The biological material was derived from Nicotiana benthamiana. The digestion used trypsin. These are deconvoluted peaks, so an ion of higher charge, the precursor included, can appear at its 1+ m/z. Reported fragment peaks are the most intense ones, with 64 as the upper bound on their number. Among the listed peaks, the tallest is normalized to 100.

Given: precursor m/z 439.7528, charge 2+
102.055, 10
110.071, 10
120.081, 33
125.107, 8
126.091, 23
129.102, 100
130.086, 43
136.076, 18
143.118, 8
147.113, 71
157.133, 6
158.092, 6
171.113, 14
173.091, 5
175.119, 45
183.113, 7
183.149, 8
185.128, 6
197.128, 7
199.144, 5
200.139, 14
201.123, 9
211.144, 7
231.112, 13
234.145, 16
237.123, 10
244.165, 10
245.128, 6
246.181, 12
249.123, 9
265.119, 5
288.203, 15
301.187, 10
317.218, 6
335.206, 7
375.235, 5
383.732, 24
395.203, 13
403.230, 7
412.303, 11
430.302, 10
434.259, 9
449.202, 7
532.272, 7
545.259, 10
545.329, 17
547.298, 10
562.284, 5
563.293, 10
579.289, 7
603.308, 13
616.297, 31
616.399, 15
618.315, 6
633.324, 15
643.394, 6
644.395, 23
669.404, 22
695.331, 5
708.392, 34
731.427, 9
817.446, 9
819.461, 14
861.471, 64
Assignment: [Acetyl]-KYDIAVK
How sure: probable
Formula: C41H67N9O12
Theoretical neutral mass: 877.4909 Da
Precursor error: +0.1 ppm
Intensity explained: 40%
Bond coverage: 6 of 6
Precursor neutral mass: 877.491 Da
Residues whose order the peaks leave open: none
Assignments:
| m/z | ion |
|---|---|
| 129.102 | y1-H2O |
| 147.113 | y1 |
| 130.086 | y1-NH3 |
| 708.392 | y6 |
| 616.297 | b5-NH3 |
| 136.076 | imm Y |
| 545.329 | y5 |
| 633.324 | b5 |
| 171.113 | b1 |
| 246.181 | y2 |
| 430.302 | y4 |
| 545.259 | b4-NH3 |
| 143.118 | a1 |
| 449.202 | b3 |
| 317.218 | y3 |
| 562.284 | b4 |